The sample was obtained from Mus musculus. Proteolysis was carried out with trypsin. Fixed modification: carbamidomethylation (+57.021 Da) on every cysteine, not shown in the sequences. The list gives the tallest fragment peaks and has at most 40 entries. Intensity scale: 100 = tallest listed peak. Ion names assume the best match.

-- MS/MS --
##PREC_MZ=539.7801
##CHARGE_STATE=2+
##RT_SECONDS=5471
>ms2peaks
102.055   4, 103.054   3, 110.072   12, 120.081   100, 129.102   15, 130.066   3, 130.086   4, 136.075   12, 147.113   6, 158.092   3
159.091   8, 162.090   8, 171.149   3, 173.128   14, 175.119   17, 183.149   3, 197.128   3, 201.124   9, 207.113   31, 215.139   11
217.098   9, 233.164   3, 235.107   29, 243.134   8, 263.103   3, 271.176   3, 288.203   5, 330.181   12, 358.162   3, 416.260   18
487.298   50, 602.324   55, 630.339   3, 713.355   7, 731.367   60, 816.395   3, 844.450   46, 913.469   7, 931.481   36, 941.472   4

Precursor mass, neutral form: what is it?
1077.546 Da, which is the difference m/z − 1.00728 multiplied by 2.

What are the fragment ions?
102.055 E immonium
120.081 F immonium
158.092 y1-17
173.128 SL-28 internal
175.119 y1
201.124 SL internal
207.113 a2
215.139 LE-28 internal
217.098 b2-18
235.107 b2
243.134 LE internal
271.176 y2-17
288.203 y2
330.181 b3-18
358.162 LED internal
416.260 y4
487.298 y5
602.324 y6
713.355 y7-18
731.367 y7
844.450 y8
913.469 y9-18
931.481 y9

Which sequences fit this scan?
#1 FSLEDAGALR - 0.99